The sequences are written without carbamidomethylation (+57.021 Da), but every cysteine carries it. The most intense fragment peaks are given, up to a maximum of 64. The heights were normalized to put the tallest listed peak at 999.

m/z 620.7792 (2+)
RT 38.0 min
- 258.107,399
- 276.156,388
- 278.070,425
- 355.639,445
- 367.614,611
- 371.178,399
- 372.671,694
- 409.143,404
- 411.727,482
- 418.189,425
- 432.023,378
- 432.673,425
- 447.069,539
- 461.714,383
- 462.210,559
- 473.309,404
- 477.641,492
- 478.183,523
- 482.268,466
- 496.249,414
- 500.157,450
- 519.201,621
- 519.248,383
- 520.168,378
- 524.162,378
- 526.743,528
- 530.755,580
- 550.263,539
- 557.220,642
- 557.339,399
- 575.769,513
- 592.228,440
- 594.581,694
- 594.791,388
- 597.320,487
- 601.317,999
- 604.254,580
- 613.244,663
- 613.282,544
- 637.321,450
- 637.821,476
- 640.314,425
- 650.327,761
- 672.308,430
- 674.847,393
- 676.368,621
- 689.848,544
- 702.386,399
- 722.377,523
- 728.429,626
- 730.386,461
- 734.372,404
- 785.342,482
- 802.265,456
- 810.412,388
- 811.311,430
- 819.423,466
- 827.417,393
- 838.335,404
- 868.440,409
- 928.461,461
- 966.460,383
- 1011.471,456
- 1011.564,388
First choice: NDGSFAVYPDR
Confidence: 90%
Mods: none; Molecular formula: C54H77N15O19; Monoisotopic mass: 1239.5520 Da; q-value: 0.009; Residues whose order the peaks leave open: N1-D2, G3-A6, Y8-R11
Peak assignments:
y4: 550.263
y9: 1011.471
b6: 592.228

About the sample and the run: Proteolysis was carried out with trypsin. Tandem mass spectra were obtained on timsTOF Pro.